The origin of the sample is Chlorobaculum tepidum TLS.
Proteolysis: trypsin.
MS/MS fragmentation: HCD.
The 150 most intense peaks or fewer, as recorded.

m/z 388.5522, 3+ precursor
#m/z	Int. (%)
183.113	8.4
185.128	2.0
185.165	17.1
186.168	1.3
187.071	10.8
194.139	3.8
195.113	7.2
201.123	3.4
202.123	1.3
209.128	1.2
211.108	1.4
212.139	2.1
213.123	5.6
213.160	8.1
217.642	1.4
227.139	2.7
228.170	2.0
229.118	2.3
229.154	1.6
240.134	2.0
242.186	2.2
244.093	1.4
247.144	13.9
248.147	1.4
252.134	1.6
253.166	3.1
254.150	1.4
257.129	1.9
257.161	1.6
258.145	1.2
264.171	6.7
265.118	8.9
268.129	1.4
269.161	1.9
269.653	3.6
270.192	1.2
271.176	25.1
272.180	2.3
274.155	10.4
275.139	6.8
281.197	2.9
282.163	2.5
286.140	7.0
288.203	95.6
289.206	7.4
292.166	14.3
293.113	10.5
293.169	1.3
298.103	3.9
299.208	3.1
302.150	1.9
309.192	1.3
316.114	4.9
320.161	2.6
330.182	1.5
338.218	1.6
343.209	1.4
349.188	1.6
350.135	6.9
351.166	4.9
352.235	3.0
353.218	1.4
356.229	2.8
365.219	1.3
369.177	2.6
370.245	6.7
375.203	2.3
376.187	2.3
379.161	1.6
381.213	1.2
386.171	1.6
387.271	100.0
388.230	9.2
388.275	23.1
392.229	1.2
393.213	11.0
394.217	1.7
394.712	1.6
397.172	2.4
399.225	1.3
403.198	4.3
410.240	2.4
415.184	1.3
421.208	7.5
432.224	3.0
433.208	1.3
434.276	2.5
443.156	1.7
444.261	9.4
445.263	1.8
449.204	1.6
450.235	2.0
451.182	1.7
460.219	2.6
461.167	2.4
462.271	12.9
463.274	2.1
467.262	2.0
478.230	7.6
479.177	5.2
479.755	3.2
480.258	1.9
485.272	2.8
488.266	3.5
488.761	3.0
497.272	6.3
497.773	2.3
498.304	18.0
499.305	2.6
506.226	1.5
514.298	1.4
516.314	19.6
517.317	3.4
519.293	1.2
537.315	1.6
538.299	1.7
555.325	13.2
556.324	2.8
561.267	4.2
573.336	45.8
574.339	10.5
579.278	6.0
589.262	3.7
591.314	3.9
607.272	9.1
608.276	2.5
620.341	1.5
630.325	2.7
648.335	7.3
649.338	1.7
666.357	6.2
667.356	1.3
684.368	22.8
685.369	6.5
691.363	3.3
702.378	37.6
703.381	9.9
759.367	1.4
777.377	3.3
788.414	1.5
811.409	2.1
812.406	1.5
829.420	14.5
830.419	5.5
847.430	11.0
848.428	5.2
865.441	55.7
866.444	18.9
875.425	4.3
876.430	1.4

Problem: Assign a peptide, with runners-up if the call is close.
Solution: {"GIKYEGEVIR": "99%"}

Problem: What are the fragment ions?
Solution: 288.203 = y2 +IR, 194.139 = y3^2 +V, 516.314 = y4 +E, 573.336 = y5 +G, 702.378 = y6 +E, 865.441 = y7 +Y, 497.272 = y8^2 +K, 299.208 = b3 +GIK, 462.271 = b4 +Y, 591.314 = b5 +E, 648.335 = b6 +G, 777.377 = b7 +E, 270.192 = y2-H2O, 271.176 = y2-NH3, 370.245 = y3-NH3, 498.304 = y4-H2O, 555.325 = y5-H2O, 684.368 = y6-H2O, 847.430 = y7-H2O, 488.266 = y8-H2O^2, 488.761 = y8-NH3^2, 281.197 = b3-H2O, 444.261 = b4-H2O, 630.325 = b6-H2O, 759.367 = b7-H2O, 434.276 = a4, 620.341 = a6, 185.165 = int. VI-CO, 187.071 = int. EG, 201.123 = int. EV-CO, 211.108 = int. EV-H2O, 213.160 = int. VI, 229.118 = int. EV, 242.186 = int. IK, 264.171 = int. KY-CO, 265.118 = int. YE-CO, 268.129 = int. GEV-H2O, 286.140 = int. GEV, 292.166 = int. KY, 293.113 = int. YE, 298.103 = int. EGE-H2O, 316.114 = int. EGE, 350.135 = int. YEG, 399.225 = int. GEVI, 403.198 = int. KYE-H2O, 415.184 = int. EGEV, 421.208 = int. KYE, 478.230 = int. KYEG, 479.177 = int. YEGE, 186.168 = int. VI-CO M+1, 272.180 = y2-NH3 M+1, 289.206 = y2 M+1, 293.169 = int. KY M+1, 445.263 = b4-H2O M+1, 463.274 = b4 M+1, 497.773 = y8^2 M+1, 499.305 = y4-H2O M+1, 517.317 = y4 M+1, 556.324 = y5-H2O M+1, 574.339 = y5 M+1, 649.338 = b6 M+1, 685.369 = y6-H2O M+1, 703.381 = y6 M+1, 848.428 = y7-H2O M+1, 866.444 = y7 M+1